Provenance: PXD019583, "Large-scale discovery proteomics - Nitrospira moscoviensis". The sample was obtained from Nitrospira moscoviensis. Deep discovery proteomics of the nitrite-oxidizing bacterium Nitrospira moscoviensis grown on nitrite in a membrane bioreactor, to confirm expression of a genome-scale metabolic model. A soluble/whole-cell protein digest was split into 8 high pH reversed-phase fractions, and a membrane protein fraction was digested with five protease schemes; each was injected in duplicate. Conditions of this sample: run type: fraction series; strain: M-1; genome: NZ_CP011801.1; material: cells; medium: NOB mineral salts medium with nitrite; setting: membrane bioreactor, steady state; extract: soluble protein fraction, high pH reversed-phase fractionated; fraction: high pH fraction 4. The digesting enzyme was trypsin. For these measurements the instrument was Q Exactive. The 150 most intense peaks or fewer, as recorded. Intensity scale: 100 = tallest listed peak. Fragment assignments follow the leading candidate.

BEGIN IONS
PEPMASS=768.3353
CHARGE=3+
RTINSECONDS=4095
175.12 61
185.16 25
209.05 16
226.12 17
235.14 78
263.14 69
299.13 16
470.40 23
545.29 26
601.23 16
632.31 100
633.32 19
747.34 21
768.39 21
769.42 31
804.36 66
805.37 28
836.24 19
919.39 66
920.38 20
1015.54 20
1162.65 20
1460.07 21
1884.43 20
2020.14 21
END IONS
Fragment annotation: 175.12 -> y1 | 545.29 -> y5 | 632.31 -> y6 | 747.34 -> y7 | 804.36 -> y8 | 919.39 -> y9 | 263.14 -> b2 | 235.14 -> a2 | 633.32 -> y6 iso1 | 805.37 -> y8 iso1 | 920.38 -> y9 iso1
Leading candidate: YVLVDGQGNYGSMDGDSPAAMR - 90%
PTMs: none | Theoretical neutral mass: 2301.9994 Da | Precursor error: -6.7 ppm | Share of listed intensity explained: 66% | Backbone bonds with an ion: 7 of 21 | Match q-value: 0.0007 | Source protein: DNA gyrase subunit A (gyrA, A0A0K2G694) | Species: Nitrospira moscoviensis | Order not shown by the fragments: Y1-V2, L3-M13, P18-M21